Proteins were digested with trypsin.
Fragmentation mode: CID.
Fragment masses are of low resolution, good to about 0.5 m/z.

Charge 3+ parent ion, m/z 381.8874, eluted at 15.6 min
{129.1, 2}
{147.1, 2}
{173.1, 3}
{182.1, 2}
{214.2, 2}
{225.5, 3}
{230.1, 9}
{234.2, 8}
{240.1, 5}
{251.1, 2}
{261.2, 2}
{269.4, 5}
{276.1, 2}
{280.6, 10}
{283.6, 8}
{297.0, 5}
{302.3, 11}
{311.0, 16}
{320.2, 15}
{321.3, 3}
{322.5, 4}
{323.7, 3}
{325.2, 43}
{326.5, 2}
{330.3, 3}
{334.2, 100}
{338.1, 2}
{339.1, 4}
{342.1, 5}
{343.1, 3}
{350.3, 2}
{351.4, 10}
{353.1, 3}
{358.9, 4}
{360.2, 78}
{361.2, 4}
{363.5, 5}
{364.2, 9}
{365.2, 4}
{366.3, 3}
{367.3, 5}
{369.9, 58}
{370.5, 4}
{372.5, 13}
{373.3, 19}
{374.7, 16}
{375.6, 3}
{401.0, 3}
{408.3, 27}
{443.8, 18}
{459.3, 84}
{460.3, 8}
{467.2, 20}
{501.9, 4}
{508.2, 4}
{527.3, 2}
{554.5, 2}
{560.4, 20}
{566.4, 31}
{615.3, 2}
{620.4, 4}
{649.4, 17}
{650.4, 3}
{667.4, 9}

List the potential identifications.
EQARVTVVNK, probability 99%

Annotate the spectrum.
147.1 = y1, 230.1 = a2 or y4 2+, 261.2 = y2, 280.6 = y5 2+, 283.6 = b5-H2O 2+, 311.0 = b3-H2O, 330.3 = y6 2+, 334.2 = b6-H2O 2+, 360.2 = y3, 361.2 = y3 isotope, 408.3 = y7 2+, 443.8 = y8 2+, 459.3 = y4, 460.3 = y4 isotope, 467.2 = b4-H2O, 560.4 = y5

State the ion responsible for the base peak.
m/z 334.2 = b6-H2O 2+; the first 6 residues (EQARVT), charge 2+ after loss of water.

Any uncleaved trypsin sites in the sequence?
The missed-cleavage count is 1, with no cut after R4.

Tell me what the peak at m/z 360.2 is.
The ion at m/z 360.2 is y3, corresponding to the last 3 residues (VNK), charge 1+.

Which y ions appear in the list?
y1, y2, y3, y4, y5, y6, y7 and y8.